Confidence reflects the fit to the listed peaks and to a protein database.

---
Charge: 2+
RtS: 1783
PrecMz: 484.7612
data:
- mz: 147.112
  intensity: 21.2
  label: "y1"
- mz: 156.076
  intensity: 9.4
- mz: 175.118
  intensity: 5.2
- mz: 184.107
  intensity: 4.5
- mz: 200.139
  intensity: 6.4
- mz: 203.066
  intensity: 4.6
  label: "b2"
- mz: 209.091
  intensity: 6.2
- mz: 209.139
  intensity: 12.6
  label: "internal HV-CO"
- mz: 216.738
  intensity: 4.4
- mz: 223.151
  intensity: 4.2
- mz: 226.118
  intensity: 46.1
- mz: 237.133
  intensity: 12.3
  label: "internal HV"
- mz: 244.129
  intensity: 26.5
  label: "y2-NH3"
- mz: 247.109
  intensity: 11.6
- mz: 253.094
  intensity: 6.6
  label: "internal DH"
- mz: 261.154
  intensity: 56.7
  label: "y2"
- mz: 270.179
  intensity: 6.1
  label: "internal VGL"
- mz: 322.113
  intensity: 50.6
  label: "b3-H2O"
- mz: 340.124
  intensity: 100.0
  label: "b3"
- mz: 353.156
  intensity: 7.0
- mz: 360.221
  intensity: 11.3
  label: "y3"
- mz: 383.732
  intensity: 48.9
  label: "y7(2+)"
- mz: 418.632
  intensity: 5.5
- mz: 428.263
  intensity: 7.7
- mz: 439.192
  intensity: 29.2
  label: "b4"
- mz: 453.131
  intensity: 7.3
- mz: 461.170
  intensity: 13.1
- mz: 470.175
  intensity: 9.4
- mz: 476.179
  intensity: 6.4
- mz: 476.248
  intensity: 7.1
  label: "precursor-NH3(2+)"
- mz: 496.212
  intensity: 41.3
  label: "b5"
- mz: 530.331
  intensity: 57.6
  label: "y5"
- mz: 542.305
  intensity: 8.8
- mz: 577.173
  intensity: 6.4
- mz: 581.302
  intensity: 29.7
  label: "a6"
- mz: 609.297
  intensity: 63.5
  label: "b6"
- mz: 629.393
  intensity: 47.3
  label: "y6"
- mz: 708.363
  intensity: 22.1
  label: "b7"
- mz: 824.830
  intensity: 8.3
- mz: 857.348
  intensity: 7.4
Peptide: SDHVGLVNK, very high, 99%
Modifications: none
Chemical formula: C41H69N13O14
Precursor mass error: -0.9 ppm
Intensity explained: 78%
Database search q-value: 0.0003
Observed mass: 967.508 Da
Residues the ladder does not order: S1-D2

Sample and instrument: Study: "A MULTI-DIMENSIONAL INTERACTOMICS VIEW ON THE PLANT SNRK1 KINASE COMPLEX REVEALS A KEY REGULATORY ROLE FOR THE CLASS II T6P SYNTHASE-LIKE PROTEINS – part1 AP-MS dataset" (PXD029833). Organism of origin: Arabidopsis thaliana. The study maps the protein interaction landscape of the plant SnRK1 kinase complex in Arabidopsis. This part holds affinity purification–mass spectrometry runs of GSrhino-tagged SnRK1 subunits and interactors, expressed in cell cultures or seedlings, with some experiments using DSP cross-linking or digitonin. Proteins were digested with trypsin.